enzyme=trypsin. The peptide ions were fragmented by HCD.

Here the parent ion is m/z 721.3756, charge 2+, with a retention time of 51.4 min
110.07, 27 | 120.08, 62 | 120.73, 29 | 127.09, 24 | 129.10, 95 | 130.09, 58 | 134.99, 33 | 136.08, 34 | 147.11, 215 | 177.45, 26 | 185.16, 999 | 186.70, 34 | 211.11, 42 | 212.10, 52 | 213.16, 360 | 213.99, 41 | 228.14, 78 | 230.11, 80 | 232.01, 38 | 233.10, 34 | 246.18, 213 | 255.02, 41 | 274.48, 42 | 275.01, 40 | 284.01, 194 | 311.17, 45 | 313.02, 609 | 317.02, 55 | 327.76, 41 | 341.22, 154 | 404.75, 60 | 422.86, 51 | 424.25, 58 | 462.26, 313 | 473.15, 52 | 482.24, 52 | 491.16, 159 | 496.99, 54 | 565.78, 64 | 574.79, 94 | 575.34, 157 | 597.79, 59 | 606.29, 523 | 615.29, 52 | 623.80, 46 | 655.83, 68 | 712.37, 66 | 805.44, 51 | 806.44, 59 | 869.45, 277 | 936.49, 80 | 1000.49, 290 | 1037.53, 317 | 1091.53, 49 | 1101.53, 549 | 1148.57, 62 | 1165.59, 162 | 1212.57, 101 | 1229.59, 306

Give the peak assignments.
147.11 is y1; 246.18 is y2; 462.26 is y4; 575.34 is y5; 869.45 is y7; 1000.49 is y8; 1101.53 is y9; 1229.59 is y10; 213.16 is b2; 341.22 is b3; 129.10 is y1-H2O; 130.09 is y1-NH3; 805.44 is y7-CH4SO; 936.49 is y8-CH4SO; 1037.53 is y9-CH4SO; 1165.59 is y10-CH4SO; 1212.57 is y10-NH3; 606.29 is y10-H2O++; 655.83 is y11-H2O++; 424.25 is b4-H2O; 185.16 is a2; 712.37 is parent-H2O++; 212.10 is internal QT-H2O; 228.14 is internal VQ; 230.11 is internal QT; 233.10 is internal TM; 120.08 is imm F

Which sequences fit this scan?
  LVQTMM(ox)FLSEVK - firm, 98%